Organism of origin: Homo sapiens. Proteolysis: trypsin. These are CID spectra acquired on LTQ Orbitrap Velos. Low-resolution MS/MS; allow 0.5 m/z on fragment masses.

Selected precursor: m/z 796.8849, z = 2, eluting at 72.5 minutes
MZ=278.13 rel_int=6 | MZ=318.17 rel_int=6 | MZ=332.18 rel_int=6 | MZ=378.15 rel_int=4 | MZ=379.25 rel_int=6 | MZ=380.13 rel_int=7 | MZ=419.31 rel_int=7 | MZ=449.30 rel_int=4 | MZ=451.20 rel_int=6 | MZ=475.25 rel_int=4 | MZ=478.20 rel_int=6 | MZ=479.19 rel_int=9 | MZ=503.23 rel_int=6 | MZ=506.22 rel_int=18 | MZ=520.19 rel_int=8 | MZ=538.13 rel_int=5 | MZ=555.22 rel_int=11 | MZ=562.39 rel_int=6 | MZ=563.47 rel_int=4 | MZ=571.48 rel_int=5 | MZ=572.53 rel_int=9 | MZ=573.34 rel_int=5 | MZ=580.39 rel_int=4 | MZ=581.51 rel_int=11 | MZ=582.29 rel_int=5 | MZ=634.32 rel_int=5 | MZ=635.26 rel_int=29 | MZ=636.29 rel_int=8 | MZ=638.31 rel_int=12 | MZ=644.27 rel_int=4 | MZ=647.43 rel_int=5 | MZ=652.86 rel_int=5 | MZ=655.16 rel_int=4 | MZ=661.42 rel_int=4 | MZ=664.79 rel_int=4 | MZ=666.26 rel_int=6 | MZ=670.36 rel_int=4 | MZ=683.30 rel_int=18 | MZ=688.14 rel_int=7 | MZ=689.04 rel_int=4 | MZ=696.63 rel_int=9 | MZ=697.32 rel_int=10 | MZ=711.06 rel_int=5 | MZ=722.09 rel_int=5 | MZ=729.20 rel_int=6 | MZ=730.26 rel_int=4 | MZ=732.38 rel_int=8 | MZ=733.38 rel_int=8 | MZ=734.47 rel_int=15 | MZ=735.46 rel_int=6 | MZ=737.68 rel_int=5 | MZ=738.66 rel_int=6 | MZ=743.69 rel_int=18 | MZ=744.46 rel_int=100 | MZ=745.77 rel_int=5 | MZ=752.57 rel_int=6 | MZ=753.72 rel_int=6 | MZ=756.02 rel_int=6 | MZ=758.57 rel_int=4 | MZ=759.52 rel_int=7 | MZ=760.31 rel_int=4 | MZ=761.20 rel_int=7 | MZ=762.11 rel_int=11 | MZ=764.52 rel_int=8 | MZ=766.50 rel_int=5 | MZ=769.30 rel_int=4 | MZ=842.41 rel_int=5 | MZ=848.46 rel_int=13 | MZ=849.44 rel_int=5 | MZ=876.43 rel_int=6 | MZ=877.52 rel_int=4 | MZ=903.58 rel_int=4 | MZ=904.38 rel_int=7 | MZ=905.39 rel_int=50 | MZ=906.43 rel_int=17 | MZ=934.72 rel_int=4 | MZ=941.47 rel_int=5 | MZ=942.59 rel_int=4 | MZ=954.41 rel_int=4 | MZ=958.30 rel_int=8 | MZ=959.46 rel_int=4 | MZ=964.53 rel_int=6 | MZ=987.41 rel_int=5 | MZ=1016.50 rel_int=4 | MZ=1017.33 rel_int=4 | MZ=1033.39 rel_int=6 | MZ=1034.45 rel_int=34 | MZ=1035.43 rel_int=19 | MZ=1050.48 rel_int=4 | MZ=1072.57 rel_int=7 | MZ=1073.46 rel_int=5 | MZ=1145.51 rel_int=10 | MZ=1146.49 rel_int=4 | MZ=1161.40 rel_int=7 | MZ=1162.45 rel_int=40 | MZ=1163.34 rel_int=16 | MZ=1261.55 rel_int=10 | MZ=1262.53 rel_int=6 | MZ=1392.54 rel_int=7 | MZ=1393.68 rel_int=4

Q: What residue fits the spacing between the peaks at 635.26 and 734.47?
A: The separation is 99.21, consistent with valine (V) at residue mass 99.07.

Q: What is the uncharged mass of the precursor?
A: A neutral mass of 1591.755 Da follows from (m/z − 1.00728) × 2.

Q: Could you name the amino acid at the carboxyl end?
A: That is arginine (R).

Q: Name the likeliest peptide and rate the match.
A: TVMVQEGNVESAYR(+10) - 99%

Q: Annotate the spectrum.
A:
332.18,b3
419.31,y3
506.22,y4
635.26,y5
636.29,y5 13C
670.36,b6-H2O
697.32,y12^2+
734.47,y6
735.46,y6 13C
842.41,b8-NH3
848.46,y7
849.44,y7 13C
905.39,y8
906.43,y8 13C
941.47,b9-NH3
942.59,b9-NH3 13C
958.30,b9
959.46,b9 13C
1016.50,y9-H2O
1034.45,y9
1035.43,y9 13C
1145.51,y10-NH3
1162.45,y10
1163.34,y10 13C
1261.55,y11
1262.53,y11 13C
1392.54,y12
1393.68,y12 13C

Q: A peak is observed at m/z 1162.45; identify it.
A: The peak at m/z 1162.45 comes from y10, that is, the last 10 residues (QEGNVESAYR), charge 1+.

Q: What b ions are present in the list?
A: b3 and b9.

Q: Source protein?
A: Small ribosomal subunit protein bS21m (MRPS21, P82921), residues 11 to 24.

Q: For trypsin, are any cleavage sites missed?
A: No, none.